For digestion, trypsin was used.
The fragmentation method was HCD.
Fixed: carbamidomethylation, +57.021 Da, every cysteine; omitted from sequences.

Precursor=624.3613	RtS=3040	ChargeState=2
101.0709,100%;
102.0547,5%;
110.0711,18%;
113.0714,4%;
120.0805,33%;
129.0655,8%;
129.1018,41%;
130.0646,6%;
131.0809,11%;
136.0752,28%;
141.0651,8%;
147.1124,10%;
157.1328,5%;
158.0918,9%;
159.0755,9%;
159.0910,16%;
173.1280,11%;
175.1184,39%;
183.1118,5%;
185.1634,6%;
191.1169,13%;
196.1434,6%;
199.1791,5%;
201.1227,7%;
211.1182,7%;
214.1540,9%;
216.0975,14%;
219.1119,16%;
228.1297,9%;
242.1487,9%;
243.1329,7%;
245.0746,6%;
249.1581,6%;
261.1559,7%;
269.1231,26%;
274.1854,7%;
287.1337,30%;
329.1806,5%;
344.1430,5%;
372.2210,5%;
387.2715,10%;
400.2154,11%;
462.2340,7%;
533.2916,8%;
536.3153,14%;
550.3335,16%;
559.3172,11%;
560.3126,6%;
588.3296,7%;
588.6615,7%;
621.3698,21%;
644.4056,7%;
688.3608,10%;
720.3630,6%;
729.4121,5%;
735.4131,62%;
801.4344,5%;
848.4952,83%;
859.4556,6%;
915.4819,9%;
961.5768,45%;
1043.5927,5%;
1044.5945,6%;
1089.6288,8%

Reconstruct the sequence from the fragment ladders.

Precursor at m/z 624.3613 and 2+, hence neutral mass 1246.708 Da.

The y series goes from the C-terminus, and its starting value is water plus a proton (19.018):
y1 175.1184: +156.1006 = R
y2 274.1854: +99.0670 = V
y3 387.2715: +113.0861 = L/I
y4 550.3335: +163.0620 = Y
y5 621.3698: +71.0363 = A
y6 735.4131: +114.0433 = N
y7 848.4952: +113.0821 = L/I
y8 961.5768: +113.0816 = L/I
y9 1089.6288: +128.0520 = Q
Going from the last y ion to the whole peptide (MH+): 158.09 = a gap, perhaps A + S, or G + T

b fragments, read from the N-terminus, starting with one proton (1.007):
b2 159.0755: +158.0682 = a gap, perhaps A + S, or G + T
b3 287.1337: +128.0582 = Q
b4 400.2154: +113.0817 = L/I

Putting the steps together: (158.0682 Da)QLLNAYLVR. This is not a full sequence. Mass does not tell L from I, so L stands for either.

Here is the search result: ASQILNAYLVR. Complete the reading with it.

The gap of 158.0682 is AS, calculated 158.069.
Peptide mass: 1246.703 Da (calculated).

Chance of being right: 0.99
Explained peaks:
101.0709  imm. Q
131.0809  a2
136.0752  imm. Y
141.0651  b2-H2O
158.0918  y1-NH3
159.0755  b2
175.1184  y1
214.1540  internal QI-CO
216.0975  internal SQ
242.1487  internal QI
269.1231  b3-H2O
274.1854  y2
287.1337  b3
329.1806  internal SQI
372.2210  a4
387.2715  y3
400.2154  b4
462.2340  internal LNAY
550.3335  y4
621.3698  y5
735.4131  y6
848.4952  y7
961.5768  y8
1089.6288  y9